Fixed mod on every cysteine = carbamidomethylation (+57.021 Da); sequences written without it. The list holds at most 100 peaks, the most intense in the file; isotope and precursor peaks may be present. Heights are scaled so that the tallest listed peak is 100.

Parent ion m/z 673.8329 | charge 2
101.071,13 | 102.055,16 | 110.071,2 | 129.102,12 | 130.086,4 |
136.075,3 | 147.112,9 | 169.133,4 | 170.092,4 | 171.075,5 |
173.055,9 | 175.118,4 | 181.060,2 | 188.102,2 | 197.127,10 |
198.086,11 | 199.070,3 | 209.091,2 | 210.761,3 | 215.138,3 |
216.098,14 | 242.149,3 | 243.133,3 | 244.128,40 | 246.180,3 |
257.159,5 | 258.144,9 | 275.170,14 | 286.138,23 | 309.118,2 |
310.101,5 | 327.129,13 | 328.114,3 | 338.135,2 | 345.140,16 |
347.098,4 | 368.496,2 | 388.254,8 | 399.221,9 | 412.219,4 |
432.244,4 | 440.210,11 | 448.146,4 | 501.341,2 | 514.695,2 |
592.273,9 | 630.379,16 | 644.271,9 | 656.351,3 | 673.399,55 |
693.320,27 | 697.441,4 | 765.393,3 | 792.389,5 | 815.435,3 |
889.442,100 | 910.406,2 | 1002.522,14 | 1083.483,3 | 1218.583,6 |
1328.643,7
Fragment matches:
| m/z | ion |
|---|---|
| 101.071 | a1 |
| 102.055 | E immonium |
| 129.102 | y1-H2O |
| 130.086 | y1-NH3 |
| 147.112 | y1 |
| 169.133 | int. PV-CO |
| 188.102 | a2 |
| 197.127 | int. PV |
| 198.086 | b2-H2O |
| 199.070 | b2-NH3 |
| 215.138 | int. EL-CO |
| 216.098 | b2 |
| 243.133 | int. EL |
| 246.180 | y2 |
| 286.138 | int. GEV |
| 327.129 | b3-H2O |
| 328.114 | b3-NH3 |
| 345.140 | b3 |
| 347.098 | int. CGE |
| 432.244 | y4 |
| 440.210 | b4-H2O |
| 448.146 | int. TCGE |
| 592.273 | y5 |
| 644.271 | int. PVTCGE |
| 693.320 | y6 |
| 792.389 | y7 |
| 889.442 | y8 |
| 1002.522 | y9 |
| 1083.483 | b10-H2O |
| 1218.583 | y11 |
Hits:
1) QSELPVTCGEVK, probability 0.99
Modified residues: only the fixed ones
Elemental formula: C56H95N15O21S
Precursor mass error: -2.6 ppm
Matched intensity: 61%
Cleavages seen: 10 of 11
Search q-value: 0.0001
Order not shown by the fragments: G9-E10

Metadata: The sample was taken from Homo sapiens. The sample: strain: peripheral blood mononuclear cells; material: whole cell lysate; extract: affinity pull-down on immobilised UNC0965 (biotinylated UNC0638). Digestion of the proteins employed trypsin. Source instrument: Q Exactive. Note that fragments of known charge are reported as if singly charged.